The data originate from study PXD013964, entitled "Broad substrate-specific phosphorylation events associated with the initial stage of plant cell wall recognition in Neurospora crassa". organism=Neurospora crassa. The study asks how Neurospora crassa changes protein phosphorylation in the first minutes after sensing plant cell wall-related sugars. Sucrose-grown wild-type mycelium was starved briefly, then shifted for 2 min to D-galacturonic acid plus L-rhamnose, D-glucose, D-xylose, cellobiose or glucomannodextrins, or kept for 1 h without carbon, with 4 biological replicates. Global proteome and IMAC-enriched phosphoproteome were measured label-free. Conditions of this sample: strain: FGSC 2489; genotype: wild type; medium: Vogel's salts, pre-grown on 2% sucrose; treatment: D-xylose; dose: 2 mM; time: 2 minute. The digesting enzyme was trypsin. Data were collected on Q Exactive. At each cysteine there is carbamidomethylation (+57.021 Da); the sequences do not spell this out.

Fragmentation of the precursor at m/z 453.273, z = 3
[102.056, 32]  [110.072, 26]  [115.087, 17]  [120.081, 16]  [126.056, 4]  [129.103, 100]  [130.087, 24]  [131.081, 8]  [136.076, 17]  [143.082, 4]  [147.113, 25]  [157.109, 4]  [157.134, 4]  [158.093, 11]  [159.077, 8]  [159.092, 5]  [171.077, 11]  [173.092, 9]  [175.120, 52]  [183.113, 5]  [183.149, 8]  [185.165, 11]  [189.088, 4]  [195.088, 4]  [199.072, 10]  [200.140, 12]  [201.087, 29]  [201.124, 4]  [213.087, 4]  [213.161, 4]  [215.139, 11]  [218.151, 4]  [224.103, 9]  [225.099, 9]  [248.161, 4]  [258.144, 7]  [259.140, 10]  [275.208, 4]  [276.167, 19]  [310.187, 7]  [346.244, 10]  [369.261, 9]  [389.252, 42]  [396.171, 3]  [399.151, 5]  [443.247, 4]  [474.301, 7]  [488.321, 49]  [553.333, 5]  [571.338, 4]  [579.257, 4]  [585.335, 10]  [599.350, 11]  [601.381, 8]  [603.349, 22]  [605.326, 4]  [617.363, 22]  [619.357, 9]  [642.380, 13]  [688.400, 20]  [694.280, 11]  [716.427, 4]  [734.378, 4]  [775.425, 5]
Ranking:
  KVIETAIEQAKK - 0.99
Modified residues: none | Elemental formula: C60H108N16O19 | Bond coverage: 7 of 11 | Protein match: RNA binding effector protein Scp160 (NCU03897, V5IM50) | Taxon: Neurospora crassa | Precursor neutral mass: 1356.797 Da
Peak annotations:
[102.056, 32][immonium E]  [110.072, 26][?]  [115.087, 17][?]  [120.081, 16][?]  [126.056, 4][?]  [129.103, 100][y1-H2O]  [130.087, 24][y1-NH3]  [131.081, 8][?]  [136.076, 17][?]  [143.082, 4][?]  [147.113, 25][y1]  [157.109, 4][?]  [157.134, 4][?]  [158.093, 11][?]  [159.077, 8][?]  [159.092, 5][?]  [171.077, 11][?]  [173.092, 9][?]  [175.120, 52][?]  [183.113, 5][?]  [183.149, 8][?]  [185.165, 11][?]  [189.088, 4][?]  [195.088, 4][?]  [199.072, 10][?]  [200.140, 12][?]  [201.087, 29][?]  [201.124, 4][?]  [213.087, 4][?]  [213.161, 4][?]  [215.139, 11][?]  [218.151, 4][?]  [224.103, 9][?]  [225.099, 9][?]  [248.161, 4][?]  [258.144, 7][?]  [259.140, 10][?]  [275.208, 4][y2]  [276.167, 19][?]  [310.187, 7][?]  [346.244, 10][y3]  [369.261, 9][?]  [389.252, 42][?]  [396.171, 3][?]  [399.151, 5][?]  [443.247, 4][?]  [474.301, 7][y4]  [488.321, 49][?]  [553.333, 5][b5-H2O]  [571.338, 4][b5]  [579.257, 4][?]  [585.335, 10][y5-H2O]  [599.350, 11][?]  [601.381, 8][?]  [603.349, 22][y5]  [605.326, 4][?]  [617.363, 22][?]  [619.357, 9][?]  [642.380, 13][b6]  [688.400, 20][?]  [694.280, 11][?]  [716.427, 4][y6]  [734.378, 4][?]  [775.425, 5][?]